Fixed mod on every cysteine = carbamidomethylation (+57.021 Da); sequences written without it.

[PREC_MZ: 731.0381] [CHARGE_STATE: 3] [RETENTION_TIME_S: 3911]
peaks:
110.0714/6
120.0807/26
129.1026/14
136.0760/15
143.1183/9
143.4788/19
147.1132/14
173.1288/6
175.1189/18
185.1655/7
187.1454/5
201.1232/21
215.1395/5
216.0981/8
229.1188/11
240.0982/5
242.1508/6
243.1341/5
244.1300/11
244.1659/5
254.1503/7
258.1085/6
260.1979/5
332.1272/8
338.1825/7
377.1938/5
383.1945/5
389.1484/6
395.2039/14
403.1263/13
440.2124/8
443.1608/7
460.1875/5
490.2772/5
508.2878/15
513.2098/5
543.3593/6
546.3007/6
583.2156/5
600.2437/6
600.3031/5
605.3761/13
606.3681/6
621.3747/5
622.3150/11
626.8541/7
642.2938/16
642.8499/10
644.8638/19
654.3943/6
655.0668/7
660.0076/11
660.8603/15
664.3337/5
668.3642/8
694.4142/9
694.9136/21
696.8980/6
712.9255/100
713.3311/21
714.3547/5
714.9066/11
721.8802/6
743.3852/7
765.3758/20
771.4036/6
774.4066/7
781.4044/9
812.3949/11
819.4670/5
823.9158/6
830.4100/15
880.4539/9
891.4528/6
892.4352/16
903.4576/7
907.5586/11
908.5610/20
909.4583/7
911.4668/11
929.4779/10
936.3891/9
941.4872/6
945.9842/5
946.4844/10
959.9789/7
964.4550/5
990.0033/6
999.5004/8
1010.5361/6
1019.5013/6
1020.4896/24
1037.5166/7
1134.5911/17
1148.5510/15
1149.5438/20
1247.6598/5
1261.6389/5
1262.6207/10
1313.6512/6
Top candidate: unassigned
Precursor neutral mass: 2190.092 Da

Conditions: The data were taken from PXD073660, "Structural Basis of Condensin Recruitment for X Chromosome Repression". The biological material was derived from Caenorhabditis elegans. The sample: treatment: BS3 cross-linking; dose: 0.5 mM BS3; extract: in-gel trypsin digest of cross-linked bands. For digestion, trypsin was used. Run on Orbitrap Ascend.